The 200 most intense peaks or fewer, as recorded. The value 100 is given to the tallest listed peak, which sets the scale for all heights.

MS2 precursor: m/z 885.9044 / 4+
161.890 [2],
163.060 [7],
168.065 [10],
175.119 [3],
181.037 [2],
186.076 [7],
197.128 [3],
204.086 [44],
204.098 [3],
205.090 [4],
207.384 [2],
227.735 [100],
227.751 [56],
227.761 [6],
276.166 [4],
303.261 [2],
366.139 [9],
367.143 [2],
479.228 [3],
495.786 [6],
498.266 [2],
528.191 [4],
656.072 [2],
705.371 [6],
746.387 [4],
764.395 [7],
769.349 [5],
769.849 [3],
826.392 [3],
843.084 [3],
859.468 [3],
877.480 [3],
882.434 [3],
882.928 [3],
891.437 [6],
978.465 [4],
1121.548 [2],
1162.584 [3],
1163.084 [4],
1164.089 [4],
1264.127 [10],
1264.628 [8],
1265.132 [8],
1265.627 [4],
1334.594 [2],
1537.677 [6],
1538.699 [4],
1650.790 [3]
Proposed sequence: ITAPAYFILGGN[Glycan:HexNAc2Hex5]QSGEGC[Carbamidomethyl]VITR
Estimated probability: 90%
Modifications: an N-glycan of composition HexNAc2Hex5 on N12 and carbamidomethylation on C18 | Elemental formula: C148H238N30O67S | Monoisotopic mass: 3539.5859 Da | Error: +0.7 ppm | Intensity explained: 42% | Bonds covered: 8 of 21 | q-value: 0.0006 | Precursor neutral mass: 3539.588 Da | Order not fixed by the main ion series: I1-F7, G10-Q13, G15-E16, G17-I20
Identified fragments: 175.119 y1, 276.166 y2, 705.371 y6, 891.437 y8, 978.465 y9, 1334.594 y13, 764.395 b7, 877.480 b8, 197.128 b2-18, 746.387 b7-18, 859.468 b8-18, 168.065 ox HexNAc-2H2O, 186.076 ox HexNAc-H2O, 204.086 ox HexNAc, 366.139 ox HexHexNAc, 528.191 ox Hex2HexNAc, 843.084 Y1^3, 1162.584 Y0^2, 1264.127 Y1^2, 479.228 int(PAYF), 205.090 ox HexNAc isotope, 367.143 ox HexHexNAc isotope, 1163.084 Y0^2 isotope, 1264.628 Y1^2 isotope, 1265.132 Y1^2 2nd isotope, 1265.627 Y1^2 3rd isotope

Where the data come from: Proteins were digested with trypsin. The experiment used HCD for fragmentation.